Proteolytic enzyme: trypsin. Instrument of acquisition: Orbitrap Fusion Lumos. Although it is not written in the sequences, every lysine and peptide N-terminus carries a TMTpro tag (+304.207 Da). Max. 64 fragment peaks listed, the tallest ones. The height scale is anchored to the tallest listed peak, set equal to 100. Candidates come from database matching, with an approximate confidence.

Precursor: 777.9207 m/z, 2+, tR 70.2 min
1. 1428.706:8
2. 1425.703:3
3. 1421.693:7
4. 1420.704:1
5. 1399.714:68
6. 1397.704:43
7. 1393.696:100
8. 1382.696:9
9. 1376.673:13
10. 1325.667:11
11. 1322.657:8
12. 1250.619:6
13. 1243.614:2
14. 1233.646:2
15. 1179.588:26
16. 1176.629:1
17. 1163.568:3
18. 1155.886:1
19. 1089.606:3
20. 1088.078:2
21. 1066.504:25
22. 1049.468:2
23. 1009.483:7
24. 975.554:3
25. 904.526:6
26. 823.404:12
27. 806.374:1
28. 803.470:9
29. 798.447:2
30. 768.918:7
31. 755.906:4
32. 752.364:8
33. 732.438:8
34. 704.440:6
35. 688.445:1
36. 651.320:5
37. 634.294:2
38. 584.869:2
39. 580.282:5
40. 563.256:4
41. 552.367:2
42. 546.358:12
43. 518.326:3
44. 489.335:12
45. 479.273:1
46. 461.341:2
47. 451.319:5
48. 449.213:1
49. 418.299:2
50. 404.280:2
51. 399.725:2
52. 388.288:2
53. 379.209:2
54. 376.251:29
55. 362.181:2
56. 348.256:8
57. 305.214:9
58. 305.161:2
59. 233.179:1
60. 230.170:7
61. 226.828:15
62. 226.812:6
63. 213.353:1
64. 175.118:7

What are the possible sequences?
ALGWATAGGSGFR (prob. 99%)

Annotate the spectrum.
376.251 b1; 1179.588 y12; 1066.504 y11; 489.335 b2; 823.404 y9; 546.358 b3; 803.470 b5; 305.214 intact tag; 732.438 b4; 348.256 a1; 752.364 y8; 175.118 y1; 1009.483 y10; 768.918 precursor-H2O 2+; 704.440 a4; 904.526 b6; 580.282 y6; 651.320 y7; 563.256 y6-NH3; 975.554 b7; 1089.606 b9; 362.181 y3-NH3; 1233.646 b11; 461.341 a2; 379.209 y3; 305.161 y2-NH3; 634.294 y7-NH3; 1049.468 y11-NH3; 1176.629 b10; 806.374 y9-NH3; 449.213 y4-NH3

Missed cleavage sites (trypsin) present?
Zero missed sites.

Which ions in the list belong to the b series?
b1, b2, b3, b4, b5, b6, b7, b9, b10 and b11.